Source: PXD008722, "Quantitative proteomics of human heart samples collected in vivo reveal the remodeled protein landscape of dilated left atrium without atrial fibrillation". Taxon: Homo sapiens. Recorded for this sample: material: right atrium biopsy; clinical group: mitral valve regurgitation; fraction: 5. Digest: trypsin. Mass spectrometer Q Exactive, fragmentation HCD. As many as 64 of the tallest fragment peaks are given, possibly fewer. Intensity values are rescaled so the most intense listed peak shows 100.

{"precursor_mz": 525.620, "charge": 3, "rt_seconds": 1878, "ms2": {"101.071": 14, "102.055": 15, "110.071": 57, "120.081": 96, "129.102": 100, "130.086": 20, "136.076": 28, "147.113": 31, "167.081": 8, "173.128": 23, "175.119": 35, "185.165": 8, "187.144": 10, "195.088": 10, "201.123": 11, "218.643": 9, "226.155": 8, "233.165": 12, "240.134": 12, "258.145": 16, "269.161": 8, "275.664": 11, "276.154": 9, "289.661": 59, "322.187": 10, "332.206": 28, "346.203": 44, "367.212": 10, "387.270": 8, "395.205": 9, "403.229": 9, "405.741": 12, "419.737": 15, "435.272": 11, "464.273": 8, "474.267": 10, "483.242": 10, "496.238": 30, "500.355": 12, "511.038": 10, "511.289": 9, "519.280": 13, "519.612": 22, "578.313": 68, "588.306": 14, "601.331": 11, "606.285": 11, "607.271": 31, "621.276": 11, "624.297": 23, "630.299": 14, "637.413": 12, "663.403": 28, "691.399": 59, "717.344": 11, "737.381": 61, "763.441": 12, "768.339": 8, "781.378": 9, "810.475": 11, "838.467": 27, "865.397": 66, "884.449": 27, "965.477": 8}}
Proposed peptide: HRAVNLFLQGYEK (high)
Mods: none | Molecular formula: C72H111N21O19 | Intensity explained: 65% | Bond coverage: 8 of 12 | From protein: Ryanodine receptor 2 (RYR2, Q92736) | Location: 3614-3626 | Neutral mass: 1573.838 Da
Labelled peaks: {"129.102": "y1-H2O", "120.081": "Imm-F", "578.313": "b5", "737.381": "y6", "691.399": "b6", "289.661": "b5^2", "110.071": "Imm-H", "346.203": "b6^2", "147.113": "y1", "607.271": "y5-NH3", "496.238": "y4", "136.076": "Imm-Y", "663.403": "a6", "838.467": "b7", "884.449": "y7", "624.297": "y5", "519.612": "parent-H2O^3", "130.086": "y1-NH3", "258.145": "y2-H2O", "419.737": "b7^2", "102.055": "Imm-E", "101.071": "Imm-Q", "606.285": "y5-H2O", "810.475": "a7", "474.267": "int. VNLF", "276.154": "y2", "464.273": "b4"}